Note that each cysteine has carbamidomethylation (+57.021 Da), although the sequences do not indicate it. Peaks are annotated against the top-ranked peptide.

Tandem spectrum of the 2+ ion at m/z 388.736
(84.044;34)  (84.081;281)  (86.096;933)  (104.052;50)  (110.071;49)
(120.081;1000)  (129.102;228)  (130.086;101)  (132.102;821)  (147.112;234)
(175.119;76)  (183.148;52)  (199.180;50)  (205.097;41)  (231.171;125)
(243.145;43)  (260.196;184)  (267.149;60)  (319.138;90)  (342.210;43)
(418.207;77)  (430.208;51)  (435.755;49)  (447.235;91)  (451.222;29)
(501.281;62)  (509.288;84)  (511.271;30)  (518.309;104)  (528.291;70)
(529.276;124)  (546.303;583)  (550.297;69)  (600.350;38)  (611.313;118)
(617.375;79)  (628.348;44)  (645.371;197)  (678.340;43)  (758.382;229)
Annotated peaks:
132.10: y1 +L
231.17: y2 +V
243.15: b2 +KN
447.24: b4 +GF
546.30: b5 +V
645.37: b6 +V
430.21: b4-NH3
528.29: b5-H2O
529.28: b5-NH3
628.35: b6-NH3
518.31: a5
617.38: a6
205.10: internal-GF
319.14: internal-NGF
418.21: internal-NGFV
84.08: immonium K-NH3
86.10: immonium L/I
120.08: immonium F
Peptide: KNGFVVL, 0.95
Calculated monoisotopic mass: 775.4592 Da | Backbone bonds with an ion: 4 of 6 | Measured neutral mass: 775.457 Da | Order not shown by the fragments: K1-N2, G3-F4

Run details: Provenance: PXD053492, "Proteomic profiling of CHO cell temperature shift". The sample derives from Cricetulus griseus. The study asks how lowering culture temperature changes the proteome of a monoclonal antibody-producing CHO-K1 cell line. Shake-flask cultures were grown at 37 °C, and after 48 h some flasks were shifted to 31 °C while the others stayed at 37 °C. Cells were sampled for label-free LC-MS/MS proteomics. Cells were lysed in RIPA buffer with sonication, then digested with trypsin by semi-automated SP3. Peptides were separated by nano C18 reversed-phase LC with a 150 min gradient and analysed by Orbitrap DDA (top 20 HCD) in positive mode. Conditions of this sample: strain: CHO-K1 (monoclonal antibody producing); material: cells; medium: SFM-II; treatment: 37 °C (no shift). Protein cleavage by trypsin. Fragment spectra were generated by HCD and measured on Orbitrap Eclipse.